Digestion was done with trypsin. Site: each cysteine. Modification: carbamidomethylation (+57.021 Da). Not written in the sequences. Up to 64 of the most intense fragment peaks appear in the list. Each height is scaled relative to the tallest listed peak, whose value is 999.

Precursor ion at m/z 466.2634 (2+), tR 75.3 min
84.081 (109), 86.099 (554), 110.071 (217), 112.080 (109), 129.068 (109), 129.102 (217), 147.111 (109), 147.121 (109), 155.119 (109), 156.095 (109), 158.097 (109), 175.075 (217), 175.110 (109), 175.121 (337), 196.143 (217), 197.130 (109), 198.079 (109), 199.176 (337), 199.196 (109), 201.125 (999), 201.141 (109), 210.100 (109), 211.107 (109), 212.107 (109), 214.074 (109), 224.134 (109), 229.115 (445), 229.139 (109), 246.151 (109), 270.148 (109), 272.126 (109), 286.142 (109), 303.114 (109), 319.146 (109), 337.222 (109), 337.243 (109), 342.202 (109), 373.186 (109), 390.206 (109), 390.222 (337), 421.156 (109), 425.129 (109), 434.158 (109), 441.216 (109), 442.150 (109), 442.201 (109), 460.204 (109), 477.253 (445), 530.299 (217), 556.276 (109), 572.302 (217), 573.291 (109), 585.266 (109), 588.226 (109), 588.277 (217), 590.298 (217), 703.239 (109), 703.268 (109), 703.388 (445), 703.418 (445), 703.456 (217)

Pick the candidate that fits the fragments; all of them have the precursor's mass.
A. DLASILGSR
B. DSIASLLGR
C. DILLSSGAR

Answer: C
For the b and y ions, the match counts are 3 for A, 1 for B and 7 for C.

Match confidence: 0.99
Annotation: 201.13 a2, 86.10 Imm-L/I, 229.12 b2, 477.25 y5, 703.42 y7, 175.12 y1, 175.08 int SS, 572.30 y6-18, 129.07 int GA, 158.10 y1-17, 211.11 b2-18, 246.15 y2, 286.14 y3-17, 342.20 b3, 373.19 y4-17, 390.21 y4, 460.20 y5-17, 573.29 y6-17